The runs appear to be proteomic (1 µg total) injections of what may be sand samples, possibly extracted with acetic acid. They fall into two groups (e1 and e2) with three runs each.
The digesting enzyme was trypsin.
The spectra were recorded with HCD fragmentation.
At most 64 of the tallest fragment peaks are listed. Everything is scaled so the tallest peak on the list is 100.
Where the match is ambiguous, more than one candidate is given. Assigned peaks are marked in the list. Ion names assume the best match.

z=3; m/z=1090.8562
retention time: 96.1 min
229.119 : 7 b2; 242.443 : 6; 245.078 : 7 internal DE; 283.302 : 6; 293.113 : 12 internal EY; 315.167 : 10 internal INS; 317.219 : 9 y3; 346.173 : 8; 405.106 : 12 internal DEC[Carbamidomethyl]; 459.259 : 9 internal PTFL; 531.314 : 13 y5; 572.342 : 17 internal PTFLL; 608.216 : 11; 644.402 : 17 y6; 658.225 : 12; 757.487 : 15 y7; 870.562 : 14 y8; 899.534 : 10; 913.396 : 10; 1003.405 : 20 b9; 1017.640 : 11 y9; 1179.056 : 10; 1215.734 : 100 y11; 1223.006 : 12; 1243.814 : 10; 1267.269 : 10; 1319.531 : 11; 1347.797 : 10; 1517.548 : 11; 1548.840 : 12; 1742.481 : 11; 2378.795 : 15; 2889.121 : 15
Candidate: IDVDEC[Carbamidomethyl]DGVGEEYEINSMPTFLLIVDGIK
Probability: 90%
Mods: carbamidomethylation on C6 | Elemental formula: C143H224N32O51S2 | Precursor mass error: +3.3 ppm | Backbone bonds with an ion: 9 of 28 | Precursor neutral mass: 3269.547 Da | Residues the ladder does not order: I1-D2, V3-V9, G10-M18, P19-T20, V25-D26, G27-K29